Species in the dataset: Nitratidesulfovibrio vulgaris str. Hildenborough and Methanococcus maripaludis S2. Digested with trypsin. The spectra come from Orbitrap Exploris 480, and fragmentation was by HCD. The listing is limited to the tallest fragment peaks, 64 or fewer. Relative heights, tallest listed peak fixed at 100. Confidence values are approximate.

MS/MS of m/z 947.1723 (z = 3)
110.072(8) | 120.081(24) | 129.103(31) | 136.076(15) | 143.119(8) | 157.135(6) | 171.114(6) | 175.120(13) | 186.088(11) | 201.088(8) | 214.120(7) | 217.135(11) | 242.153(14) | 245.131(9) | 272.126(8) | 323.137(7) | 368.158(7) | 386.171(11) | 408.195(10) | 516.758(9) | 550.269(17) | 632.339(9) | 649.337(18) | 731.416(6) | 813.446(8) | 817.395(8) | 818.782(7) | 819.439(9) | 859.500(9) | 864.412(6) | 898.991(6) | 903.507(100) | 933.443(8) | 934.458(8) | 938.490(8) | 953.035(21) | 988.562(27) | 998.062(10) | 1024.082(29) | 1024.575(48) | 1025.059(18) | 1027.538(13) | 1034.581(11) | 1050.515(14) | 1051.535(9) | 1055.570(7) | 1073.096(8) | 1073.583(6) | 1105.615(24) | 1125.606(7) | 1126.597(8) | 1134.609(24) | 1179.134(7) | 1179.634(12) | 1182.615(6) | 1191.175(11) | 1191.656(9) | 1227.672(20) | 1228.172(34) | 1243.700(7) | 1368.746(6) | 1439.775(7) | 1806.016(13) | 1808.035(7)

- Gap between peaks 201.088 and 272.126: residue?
  The spacing comes out at 71.038. That corresponds to alanine (A), residue mass 71.037.

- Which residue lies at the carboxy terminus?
  R (arginine).

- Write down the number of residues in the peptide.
  A total of 27 residues.

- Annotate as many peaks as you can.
  y1+ at 175.12, y6+ at 632.34, y7+ at 731.42, y8+ at 859.50, y12+ at 1368.75, y13+ at 1439.78, y17+ at 1806.02, y17++ at 903.51, y18++ at 953.04, y19++ at 988.56, y20++ at 1024.08, y21++ at 1105.62, y22++ at 1179.13, y23++ at 1227.67, b2+ at 201.09, b3+ at 272.13, b4+ at 386.17, b4-H2O+ at 368.16, internal AV-CO at 143.12, internal AV at 171.11, internal AN at 186.09, internal PF-CO at 217.14, internal AAV at 242.15, internal PF at 245.13, internal PFY at 408.20, internal PFYAA at 550.27, internal PFYAAV at 649.34, F immonium at 120.08, Y immonium at 136.08, y20++ 13C at 1024.58, y22++ 13C at 1179.63, y23++ 13C at 1228.17

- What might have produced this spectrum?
  - EAANPFYAAVPGIVASYMKKVGEITGR | confident

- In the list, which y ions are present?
  y1, y6, y7, y8, y12, y13, y17, y18, y19, y20, y21, y22 and y23.

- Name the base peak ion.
  m/z 903.507: y17++, the last 17 residues (PGIVASYMKKVGEITGR), charge 2+.